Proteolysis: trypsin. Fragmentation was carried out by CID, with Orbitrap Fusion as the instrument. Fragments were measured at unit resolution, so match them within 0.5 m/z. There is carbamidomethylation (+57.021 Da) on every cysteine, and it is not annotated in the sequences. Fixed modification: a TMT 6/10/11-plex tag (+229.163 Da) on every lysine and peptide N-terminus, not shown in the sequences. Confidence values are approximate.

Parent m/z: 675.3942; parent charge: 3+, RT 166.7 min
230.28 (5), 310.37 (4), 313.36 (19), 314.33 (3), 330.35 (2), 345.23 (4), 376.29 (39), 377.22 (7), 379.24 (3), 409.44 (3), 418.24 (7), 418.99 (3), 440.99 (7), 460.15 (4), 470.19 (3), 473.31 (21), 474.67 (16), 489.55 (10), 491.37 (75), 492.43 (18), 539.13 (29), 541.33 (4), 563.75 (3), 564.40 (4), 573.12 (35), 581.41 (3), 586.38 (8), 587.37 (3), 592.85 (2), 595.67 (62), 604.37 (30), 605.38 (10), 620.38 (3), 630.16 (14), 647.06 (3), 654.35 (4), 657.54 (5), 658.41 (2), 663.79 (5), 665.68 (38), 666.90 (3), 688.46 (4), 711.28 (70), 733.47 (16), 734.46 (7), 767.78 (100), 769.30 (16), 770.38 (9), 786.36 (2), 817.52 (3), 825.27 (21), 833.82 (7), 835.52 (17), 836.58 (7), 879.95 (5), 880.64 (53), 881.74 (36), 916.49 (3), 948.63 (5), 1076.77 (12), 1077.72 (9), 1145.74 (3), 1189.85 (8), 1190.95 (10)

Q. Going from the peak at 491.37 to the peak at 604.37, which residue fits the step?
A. Observed 113.00, residue mass 113.08, matched to leucine or isoleucine (L/I).

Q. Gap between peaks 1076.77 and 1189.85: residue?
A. Between the peaks lies a gap of 113.08, matching leucine or isoleucine (L/I), for which the residue mass is 113.08.

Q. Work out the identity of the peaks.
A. 376.29 (y1 +K), 491.37 (y2 +D), 604.37 (y3 +L), 835.52 (y5 +CA), 418.24 (y5²⁺), 948.63 (y6 +I), 573.12 (y8²⁺ +PV), 473.31 (b3 +TAA), 620.38 (b4 +F), 733.47 (b5 +L), 880.64 (b6 +F), 489.55 (b7²⁺ +P), 1076.77 (b8 +V), 539.13 (b8²⁺), 1189.85 (b9 +I), 595.67 (b9²⁺), 711.28 (b11²⁺ +CA), 767.78 (b12²⁺ +L), 825.27 (b13²⁺ +D), 657.54 (y4-H2O), 817.52 (y5-H2O), 377.22 (y1 13C), 492.43 (y2 13C), 605.38 (y3 13C), 734.46 (b5 13C), 836.58 (y5 13C), 881.74 (b6 13C), 1077.72 (b8 13C)

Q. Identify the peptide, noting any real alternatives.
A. TAAFLFPVICALDK, confident